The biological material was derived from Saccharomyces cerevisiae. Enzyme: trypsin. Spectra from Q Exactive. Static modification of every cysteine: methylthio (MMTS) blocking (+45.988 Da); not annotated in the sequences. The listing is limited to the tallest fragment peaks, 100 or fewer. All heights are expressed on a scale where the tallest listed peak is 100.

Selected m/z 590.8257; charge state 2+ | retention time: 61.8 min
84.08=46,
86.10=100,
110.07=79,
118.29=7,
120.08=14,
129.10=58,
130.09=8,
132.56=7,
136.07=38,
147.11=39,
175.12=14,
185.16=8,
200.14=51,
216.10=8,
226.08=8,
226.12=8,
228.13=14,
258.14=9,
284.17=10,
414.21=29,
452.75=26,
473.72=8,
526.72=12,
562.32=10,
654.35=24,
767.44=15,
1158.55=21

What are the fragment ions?
84.08 (Imm-K-NH3), 86.10 (Imm-L/I), 110.07 (Imm-H), 129.10 (y1-H2O), 130.09 (y1-NH3), 136.07 (Imm-Y), 147.11 (y1), 284.17 (y2), 414.21 (b3), 452.75 (y7++), 654.35 (y5), 767.44 (y6)

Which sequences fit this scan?
YLHLLEQHK (99%)

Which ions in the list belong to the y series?
y1, y2, y5, y6 and y7.

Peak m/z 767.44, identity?
It is y6 at m/z 767.44: the last 6 residues (LLEQHK), charge 1+.

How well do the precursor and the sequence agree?
The mass error is -2.7 ppm, as the calculated m/z is 590.8273.

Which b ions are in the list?
b3.